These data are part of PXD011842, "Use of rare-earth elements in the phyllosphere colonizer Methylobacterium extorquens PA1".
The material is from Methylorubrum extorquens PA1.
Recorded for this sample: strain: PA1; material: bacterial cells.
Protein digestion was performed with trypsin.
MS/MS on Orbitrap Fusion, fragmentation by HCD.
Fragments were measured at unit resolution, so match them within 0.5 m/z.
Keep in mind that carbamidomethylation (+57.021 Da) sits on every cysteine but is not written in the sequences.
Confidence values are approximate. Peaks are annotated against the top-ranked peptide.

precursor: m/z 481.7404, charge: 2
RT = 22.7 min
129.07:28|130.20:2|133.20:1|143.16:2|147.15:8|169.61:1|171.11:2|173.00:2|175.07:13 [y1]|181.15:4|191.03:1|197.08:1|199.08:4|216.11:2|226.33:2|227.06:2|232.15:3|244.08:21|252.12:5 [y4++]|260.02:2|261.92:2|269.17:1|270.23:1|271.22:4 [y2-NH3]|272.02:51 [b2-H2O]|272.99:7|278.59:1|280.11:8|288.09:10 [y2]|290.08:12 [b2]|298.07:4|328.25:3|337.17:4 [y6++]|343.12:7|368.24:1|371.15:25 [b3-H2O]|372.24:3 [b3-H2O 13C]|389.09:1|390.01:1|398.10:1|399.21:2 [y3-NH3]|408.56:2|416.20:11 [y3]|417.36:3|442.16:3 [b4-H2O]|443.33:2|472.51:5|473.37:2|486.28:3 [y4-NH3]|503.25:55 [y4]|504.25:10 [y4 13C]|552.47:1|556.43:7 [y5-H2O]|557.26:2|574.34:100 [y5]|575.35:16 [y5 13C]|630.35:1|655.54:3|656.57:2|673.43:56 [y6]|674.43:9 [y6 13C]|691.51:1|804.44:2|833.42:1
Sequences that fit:
  ECVASQLR, probability 0.99
Mods: only the fixed ones; Chemical formula: C38H67N13O14S; Mass error: +1.2 ppm; Explained intensity: 72%; Neutral mass: 961.466 Da; Residues the ladder does not order: E1-C2